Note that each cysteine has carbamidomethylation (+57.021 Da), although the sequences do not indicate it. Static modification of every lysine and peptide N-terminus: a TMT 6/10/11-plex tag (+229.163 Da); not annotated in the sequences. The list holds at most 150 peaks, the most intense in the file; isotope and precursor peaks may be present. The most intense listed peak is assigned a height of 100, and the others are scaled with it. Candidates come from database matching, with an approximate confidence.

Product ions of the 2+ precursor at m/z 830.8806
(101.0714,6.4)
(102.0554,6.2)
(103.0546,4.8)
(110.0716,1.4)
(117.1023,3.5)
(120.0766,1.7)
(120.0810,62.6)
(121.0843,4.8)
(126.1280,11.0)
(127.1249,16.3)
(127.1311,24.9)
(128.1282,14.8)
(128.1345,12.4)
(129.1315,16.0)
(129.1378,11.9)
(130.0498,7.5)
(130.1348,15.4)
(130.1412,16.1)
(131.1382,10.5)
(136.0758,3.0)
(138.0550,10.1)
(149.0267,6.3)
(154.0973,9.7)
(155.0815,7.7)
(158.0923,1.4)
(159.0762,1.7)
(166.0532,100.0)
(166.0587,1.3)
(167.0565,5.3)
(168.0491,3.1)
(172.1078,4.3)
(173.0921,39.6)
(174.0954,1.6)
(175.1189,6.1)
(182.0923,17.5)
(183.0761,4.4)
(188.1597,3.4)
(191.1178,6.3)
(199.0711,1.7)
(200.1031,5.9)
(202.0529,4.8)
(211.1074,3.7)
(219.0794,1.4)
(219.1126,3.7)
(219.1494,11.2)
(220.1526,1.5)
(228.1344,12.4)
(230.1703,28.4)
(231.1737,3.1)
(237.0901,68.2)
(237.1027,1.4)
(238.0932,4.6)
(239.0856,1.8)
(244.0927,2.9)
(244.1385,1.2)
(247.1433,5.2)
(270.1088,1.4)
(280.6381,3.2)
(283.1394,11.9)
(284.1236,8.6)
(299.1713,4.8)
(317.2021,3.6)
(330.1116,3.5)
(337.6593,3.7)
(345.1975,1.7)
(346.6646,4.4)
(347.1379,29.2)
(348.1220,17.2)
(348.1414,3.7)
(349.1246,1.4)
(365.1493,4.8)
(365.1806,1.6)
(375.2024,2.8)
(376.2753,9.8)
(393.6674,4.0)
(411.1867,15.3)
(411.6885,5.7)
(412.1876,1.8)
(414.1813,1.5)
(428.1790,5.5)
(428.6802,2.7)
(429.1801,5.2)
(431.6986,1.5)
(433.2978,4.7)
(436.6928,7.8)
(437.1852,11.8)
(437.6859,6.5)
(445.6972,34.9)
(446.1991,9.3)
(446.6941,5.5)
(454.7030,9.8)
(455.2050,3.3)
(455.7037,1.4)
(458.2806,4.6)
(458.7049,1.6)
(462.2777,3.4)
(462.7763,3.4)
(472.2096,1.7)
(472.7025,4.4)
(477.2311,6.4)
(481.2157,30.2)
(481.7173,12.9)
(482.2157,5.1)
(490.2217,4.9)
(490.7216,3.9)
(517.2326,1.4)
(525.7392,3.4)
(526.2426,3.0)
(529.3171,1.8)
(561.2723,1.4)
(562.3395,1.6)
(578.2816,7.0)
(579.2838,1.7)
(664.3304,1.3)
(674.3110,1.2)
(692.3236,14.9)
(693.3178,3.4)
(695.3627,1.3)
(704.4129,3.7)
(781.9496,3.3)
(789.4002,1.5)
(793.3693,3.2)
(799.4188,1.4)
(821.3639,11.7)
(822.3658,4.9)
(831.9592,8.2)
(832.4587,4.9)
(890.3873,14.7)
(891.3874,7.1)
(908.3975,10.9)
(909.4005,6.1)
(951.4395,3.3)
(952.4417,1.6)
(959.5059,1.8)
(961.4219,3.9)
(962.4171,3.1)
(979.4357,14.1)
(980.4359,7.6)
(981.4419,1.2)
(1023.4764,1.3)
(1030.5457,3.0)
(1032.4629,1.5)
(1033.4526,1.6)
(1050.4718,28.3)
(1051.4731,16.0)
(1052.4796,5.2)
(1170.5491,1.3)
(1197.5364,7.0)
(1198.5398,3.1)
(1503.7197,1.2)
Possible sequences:
* SCTNESAAFVQAM(+15.99) (confidence 99%)
Formula: C65[13C]4H110N17[15N]O25S2; Calculated monoisotopic mass: 1659.7435 Da; Share of listed intensity explained: 65%; Bond coverage: 12 of 12; Protein match: Carnitine O-palmitoyltransferase 1, muscle isoform (Cpt1b, Q924X2); Residues: 607-619; Protein's organism: Mus musculus; Precursor neutral mass: 1659.747 Da; Cleavage: one end was not made by the enzyme
What each peak is: 166.05 -> y1+, 237.09 -> y2+, 120.08 -> imm F, 173.09 -> y2-CH4SO+, 347.14 -> y3-H2O+, 230.17 -> cleaved tag, 1050.47 -> b8+, 127.13 -> reporter ion, 348.12 -> y3-NH3+, 127.12 -> reporter ion, 130.14 -> reporter ion, 129.13 -> reporter ion, 1051.47 -> b8+ isotope, 130.13 -> reporter ion, 692.32 -> b4+, 128.13 -> reporter ion, 890.39 -> b6-H2O+, 979.44 -> b7+, 228.13 -> int. VQ, 128.13 -> reporter ion, 129.14 -> reporter ion, 821.36 -> b5+, 219.15 -> int. FV-CO, 126.13 -> reporter ion, 908.40 -> b6+, 131.14 -> reporter ion, 980.44 -> b7+ isotope, 891.39 -> b6-H2O+ isotope, 578.28 -> b3+, 1197.54 -> b9+, 477.23 -> b2+, 101.07 -> imm Q, 191.12 -> int. AF-CO, 102.06 -> imm E, 909.40 -> b6+ isotope, 200.10 -> int. QA, 167.06 -> y1+ isotope, 1052.48 -> b8+ 2nd isotope, 247.14 -> int. FV, 822.37 -> b5+ isotope, 121.08 -> imm F isotope, 365.15 -> y3+, 299.17 -> int. VQA, 238.09 -> y2+ isotope, 172.11 -> int. QA-CO, 961.42 -> b7-H2O+, 348.14 -> y3-H2O+ isotope, 219.11 -> int. AF, 317.20 -> b1+, 951.44 -> a7+, 793.37 -> a5+, 1198.54 -> b9+ isotope, 231.17 -> cleaved tag isotope, 962.42 -> b7-H2O+ isotope, 244.09 -> int. NE, 375.20 -> int. FVQ, 159.08 -> int. SA, 579.28 -> b3+ isotope, 174.10 -> y2-CH4SO+ isotope, 1033.45 -> b8-NH3+, 952.44 -> a7+ isotope, 220.15 -> int. FV-CO isotope, 1032.46 -> b8-H2O+, 219.08 -> y2-H2O+, 349.12 -> y3-NH3+ isotope, 664.33 -> a4+, 981.44 -> b7+ 2nd isotope, 674.31 -> b4-H2O+

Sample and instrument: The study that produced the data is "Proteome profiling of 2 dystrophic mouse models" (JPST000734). Biological source: Mus musculus. Proteolysis was carried out with trypsin. Acquisition: HCD on Q Exactive.